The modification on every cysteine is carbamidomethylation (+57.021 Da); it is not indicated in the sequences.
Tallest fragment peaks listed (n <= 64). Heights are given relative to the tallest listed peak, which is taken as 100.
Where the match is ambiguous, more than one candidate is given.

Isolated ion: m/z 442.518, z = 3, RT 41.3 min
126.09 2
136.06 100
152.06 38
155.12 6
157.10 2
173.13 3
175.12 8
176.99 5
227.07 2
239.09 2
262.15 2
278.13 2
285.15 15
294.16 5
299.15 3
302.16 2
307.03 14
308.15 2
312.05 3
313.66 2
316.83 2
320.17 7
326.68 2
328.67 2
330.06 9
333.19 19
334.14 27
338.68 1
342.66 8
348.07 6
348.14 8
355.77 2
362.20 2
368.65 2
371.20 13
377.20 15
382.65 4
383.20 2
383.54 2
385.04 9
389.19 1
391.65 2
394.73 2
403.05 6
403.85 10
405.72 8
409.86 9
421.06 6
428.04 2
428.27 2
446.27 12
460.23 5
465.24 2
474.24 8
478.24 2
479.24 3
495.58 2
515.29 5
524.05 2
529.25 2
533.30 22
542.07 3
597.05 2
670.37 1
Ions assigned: 175.12 [y1], 262.15 [y2], 320.17 [b3-H3PO4], 326.68 [y6-H2O++], 333.19 [y3], 348.14 [b6-H3PO4++], 362.20 [y7-H2O++], 371.20 [y7++], 391.65 [b7-H3PO4++], 405.72 [y8-H3PO4++], 409.86 [parent-H3PO4+++], 428.27 [y4-H2O], 446.27 [y4], 474.24 [y9-H3PO4++], 515.29 [y5-H2O], 533.30 [y5], 670.37 [y6]
Sequence: S[Phospho]LHS[Phospho]AHSLASR
Confidence: 85%
Runners-up: S[Phospho]LHSAHS[Phospho]LASR 15%
Modifications: phosphorylation on S1 and phosphorylation on S4; Molecular formula: C48H82N18O22P2; Calculated mass: 1324.5326 Da; Share of listed intensity explained: 28%; Bonds covered: 7 of 10; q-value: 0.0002; From protein: Protein transport protein Sec16A (SEC16A, O15027); Taxon: Homo sapiens; Neutral mass: 1324.532 Da; Residues the ladder does not order: S1-S4

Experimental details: Sample from Homo sapiens. The protease here was trypsin. MS instrument: Q Exactive.